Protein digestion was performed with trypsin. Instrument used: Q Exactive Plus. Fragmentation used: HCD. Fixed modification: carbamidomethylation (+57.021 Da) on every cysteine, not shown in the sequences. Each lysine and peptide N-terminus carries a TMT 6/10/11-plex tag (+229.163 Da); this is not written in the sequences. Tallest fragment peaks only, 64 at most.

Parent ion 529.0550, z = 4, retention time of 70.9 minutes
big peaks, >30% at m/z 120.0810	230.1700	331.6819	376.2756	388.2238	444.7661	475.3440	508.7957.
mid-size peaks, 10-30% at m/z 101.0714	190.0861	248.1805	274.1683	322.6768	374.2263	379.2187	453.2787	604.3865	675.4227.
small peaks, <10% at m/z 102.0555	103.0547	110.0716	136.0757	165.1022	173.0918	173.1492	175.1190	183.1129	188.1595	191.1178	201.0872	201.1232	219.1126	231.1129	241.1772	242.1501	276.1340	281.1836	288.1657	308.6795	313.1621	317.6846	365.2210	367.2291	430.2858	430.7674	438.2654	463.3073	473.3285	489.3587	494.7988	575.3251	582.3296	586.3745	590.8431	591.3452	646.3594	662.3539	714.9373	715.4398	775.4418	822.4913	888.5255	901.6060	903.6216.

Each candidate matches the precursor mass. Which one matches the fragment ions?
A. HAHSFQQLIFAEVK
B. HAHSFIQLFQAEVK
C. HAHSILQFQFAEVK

C, namely HAHSILQFQFAEVK. Matches (b and y ions) = 13 for A, 11 for B and 18 for C.

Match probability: 99%
Annotated peaks:
376.28,y1
475.34,y2
604.39,y3
675.42,y4
822.49,y5
367.23,b1
438.27,b2
575.33,b3
288.17,b3++
662.35,b4
331.68,b4++
775.44,b5
388.22,b5++
888.53,b6
444.77,b6++
508.80,b7++
582.33,b8++
646.36,b9++
586.37,y3-H2O
322.68,b4-H2O++
379.22,b5-H2O++
173.09,internal-AE-CO
183.11,internal-SI-H2O
191.12,internal-FA-CO
201.09,internal-AE
201.12,internal-SI
219.11,internal-FA
242.15,internal-LQ
276.13,internal-QF
101.07,Imm-Q
102.06,Imm-E
110.07,Imm-H
120.08,Imm-F
230.17,cleaved tag